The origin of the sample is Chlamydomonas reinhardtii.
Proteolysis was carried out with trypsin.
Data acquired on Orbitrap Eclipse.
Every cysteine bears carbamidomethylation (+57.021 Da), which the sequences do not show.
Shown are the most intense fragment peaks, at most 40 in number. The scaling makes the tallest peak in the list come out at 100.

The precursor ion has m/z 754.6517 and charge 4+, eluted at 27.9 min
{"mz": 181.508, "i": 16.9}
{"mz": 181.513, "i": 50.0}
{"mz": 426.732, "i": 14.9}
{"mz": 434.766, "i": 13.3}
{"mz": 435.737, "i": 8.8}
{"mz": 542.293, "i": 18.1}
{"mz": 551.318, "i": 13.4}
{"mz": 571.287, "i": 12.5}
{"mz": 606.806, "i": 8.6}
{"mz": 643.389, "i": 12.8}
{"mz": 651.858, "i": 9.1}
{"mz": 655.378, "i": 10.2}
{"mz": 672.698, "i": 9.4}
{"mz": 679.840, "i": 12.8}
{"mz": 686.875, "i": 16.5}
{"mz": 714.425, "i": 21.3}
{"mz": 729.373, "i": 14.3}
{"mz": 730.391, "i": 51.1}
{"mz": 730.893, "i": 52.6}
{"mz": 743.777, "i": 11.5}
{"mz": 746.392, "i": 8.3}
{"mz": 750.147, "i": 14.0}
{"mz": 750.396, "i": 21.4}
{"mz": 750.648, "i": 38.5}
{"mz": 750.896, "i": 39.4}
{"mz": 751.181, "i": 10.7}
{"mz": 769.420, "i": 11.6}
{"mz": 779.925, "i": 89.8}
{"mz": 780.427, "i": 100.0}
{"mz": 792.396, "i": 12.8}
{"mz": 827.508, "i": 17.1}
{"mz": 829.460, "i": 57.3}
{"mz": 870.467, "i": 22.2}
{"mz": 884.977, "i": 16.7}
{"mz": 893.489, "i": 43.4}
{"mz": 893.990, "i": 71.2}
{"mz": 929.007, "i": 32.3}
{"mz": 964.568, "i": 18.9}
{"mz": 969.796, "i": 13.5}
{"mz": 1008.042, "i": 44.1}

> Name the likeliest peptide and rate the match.
* NEKAVLNTMGTAQVVSAAEHHLAGAGALVR (0.99)

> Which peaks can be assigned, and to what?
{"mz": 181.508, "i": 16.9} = n/a
{"mz": 181.513, "i": 50.0} = n/a
{"mz": 426.732, "i": 14.9} = b8-H2O²⁺
{"mz": 434.766, "i": 13.3} = n/a
{"mz": 435.737, "i": 8.8} = b8²⁺
{"mz": 542.293, "i": 18.1} = b5
{"mz": 551.318, "i": 13.4} = y11²⁺
{"mz": 571.287, "i": 12.5} = b11-H2O²⁺
{"mz": 606.806, "i": 8.6} = b12-H2O²⁺
{"mz": 643.389, "i": 12.8} = y7
{"mz": 651.858, "i": 9.1} = n/a
{"mz": 655.378, "i": 10.2} = b6
{"mz": 672.698, "i": 9.4} = n/a
{"mz": 679.840, "i": 12.8} = b13²⁺
{"mz": 686.875, "i": 16.5} = y14²⁺
{"mz": 714.425, "i": 21.3} = y8
{"mz": 729.373, "i": 14.3} = b14²⁺
{"mz": 730.391, "i": 51.1} = y15²⁺
{"mz": 730.893, "i": 52.6} = y15²⁺ iso1
{"mz": 743.777, "i": 11.5} = n/a
{"mz": 746.392, "i": 8.3} = n/a
{"mz": 750.147, "i": 14.0} = p-H2O⁴⁺
{"mz": 750.396, "i": 21.4} = p-NH3⁴⁺
{"mz": 750.648, "i": 38.5} = p-NH3⁴⁺ iso1
{"mz": 750.896, "i": 39.4} = p-NH3⁴⁺ iso2
{"mz": 751.181, "i": 10.7} = n/a
{"mz": 769.420, "i": 11.6} = b7
{"mz": 779.925, "i": 89.8} = y16²⁺
{"mz": 780.427, "i": 100.0} = y16²⁺ iso1
{"mz": 792.396, "i": 12.8} = n/a
{"mz": 827.508, "i": 17.1} = y9
{"mz": 829.460, "i": 57.3} = y17²⁺
{"mz": 870.467, "i": 22.2} = b8
{"mz": 884.977, "i": 16.7} = y18-NH3²⁺
{"mz": 893.489, "i": 43.4} = y18²⁺
{"mz": 893.990, "i": 71.2} = y18²⁺ iso1
{"mz": 929.007, "i": 32.3} = y19²⁺
{"mz": 964.568, "i": 18.9} = y10
{"mz": 969.796, "i": 13.5} = n/a
{"mz": 1008.042, "i": 44.1} = y21²⁺

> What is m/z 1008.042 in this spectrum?
You are looking at y21²⁺ at m/z 1008.042, which corresponds to the last 21 residues (GTAQVVSAAEHHLAGAGALVR), charge 2+.

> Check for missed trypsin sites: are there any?
1, on the C-terminal side of K3.

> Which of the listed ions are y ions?
y7, y8, y9, y10, y11, y14, y15, y16, y17, y18, y19 and y21.